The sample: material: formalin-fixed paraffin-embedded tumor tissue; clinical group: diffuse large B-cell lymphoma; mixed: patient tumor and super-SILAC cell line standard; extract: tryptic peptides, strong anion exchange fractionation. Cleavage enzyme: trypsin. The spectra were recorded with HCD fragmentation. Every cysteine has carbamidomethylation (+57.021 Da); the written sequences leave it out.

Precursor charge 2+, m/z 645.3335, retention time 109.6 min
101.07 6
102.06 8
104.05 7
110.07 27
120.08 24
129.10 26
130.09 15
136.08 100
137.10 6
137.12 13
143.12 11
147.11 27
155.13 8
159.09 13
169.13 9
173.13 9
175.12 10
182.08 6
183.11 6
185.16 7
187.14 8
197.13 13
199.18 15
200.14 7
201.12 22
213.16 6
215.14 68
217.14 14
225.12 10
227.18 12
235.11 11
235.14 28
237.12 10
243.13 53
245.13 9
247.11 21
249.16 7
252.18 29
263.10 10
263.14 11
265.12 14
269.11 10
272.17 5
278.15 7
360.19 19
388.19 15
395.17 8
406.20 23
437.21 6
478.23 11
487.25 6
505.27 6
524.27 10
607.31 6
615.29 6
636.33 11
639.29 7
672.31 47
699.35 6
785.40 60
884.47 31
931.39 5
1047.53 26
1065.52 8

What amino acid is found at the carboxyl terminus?
It is lysine (K).

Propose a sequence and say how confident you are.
{"Q[Deamidated]LYVLGHEAMK": "confident"}

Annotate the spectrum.
a1 = 102.06, imm. M = 104.05, imm. H = 110.07, y1-H2O = 129.10, y1-NH3 = 130.09, imm. Y = 136.08, y1 = 147.11, internal VL-CO = 185.16, internal VL = 213.16, a2 = 215.14, b2-H2O = 225.12, internal YV-CO = 235.14, b2 = 243.13, internal YV = 263.14, y2 = 278.15, b3-H2O = 388.19, internal GHEA = 395.17, b3 = 406.20, internal LGHE = 437.21, y4 = 478.23, b4-H2O = 487.25, b4 = 505.27, y9^2 = 524.27, y5 = 615.29, parent-H2O^2 = 636.33, y6 = 672.31, y7 = 785.40, y8 = 884.47, y9 = 1047.53

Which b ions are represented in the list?
b2, b3 and b4.

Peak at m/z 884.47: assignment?
m/z 884.47 corresponds to y8, i.e. the last 8 residues (VLGHEAMK), charge 1+.

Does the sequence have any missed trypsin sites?
No missed cleavages.

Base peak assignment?
Peak m/z 136.08 -> imm. Y: the immonium ion of tyrosine.